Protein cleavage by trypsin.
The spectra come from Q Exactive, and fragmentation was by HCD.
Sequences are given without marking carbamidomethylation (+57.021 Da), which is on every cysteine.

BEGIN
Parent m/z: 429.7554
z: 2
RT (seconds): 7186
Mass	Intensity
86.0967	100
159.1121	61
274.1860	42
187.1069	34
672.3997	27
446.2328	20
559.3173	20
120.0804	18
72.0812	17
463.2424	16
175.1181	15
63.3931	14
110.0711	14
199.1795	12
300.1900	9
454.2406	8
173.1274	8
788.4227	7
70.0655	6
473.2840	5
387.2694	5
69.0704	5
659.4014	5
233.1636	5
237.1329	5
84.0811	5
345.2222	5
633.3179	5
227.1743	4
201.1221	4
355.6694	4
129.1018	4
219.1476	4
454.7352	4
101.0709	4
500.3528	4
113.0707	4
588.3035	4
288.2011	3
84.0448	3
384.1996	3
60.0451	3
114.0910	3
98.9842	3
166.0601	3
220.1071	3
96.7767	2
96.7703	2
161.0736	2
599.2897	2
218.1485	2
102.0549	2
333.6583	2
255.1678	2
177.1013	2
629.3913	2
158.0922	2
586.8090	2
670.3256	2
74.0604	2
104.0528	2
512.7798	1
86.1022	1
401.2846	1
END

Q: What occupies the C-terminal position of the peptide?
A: Arginine, symbol R.

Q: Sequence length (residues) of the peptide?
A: The peptide has 8 residues.

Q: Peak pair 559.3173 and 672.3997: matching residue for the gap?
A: For a gap of 113.0824, the match is leucine or isoleucine (L/I), with residue mass 113.0841.

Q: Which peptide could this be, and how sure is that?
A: SVLLGDVR 95%

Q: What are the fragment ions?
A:
m/z 60.0451: a1
m/z 72.0812: V immonium
m/z 86.0967: L/I immonium
m/z 158.0922: y1-NH3
m/z 159.1121: a2
m/z 175.1181: y1
m/z 187.1069: b2
m/z 199.1795: internal LL-CO
m/z 227.1743: internal LL
m/z 274.1860: y2
m/z 300.1900: b3
m/z 446.2328: y4
m/z 559.3173: y5
m/z 672.3997: y6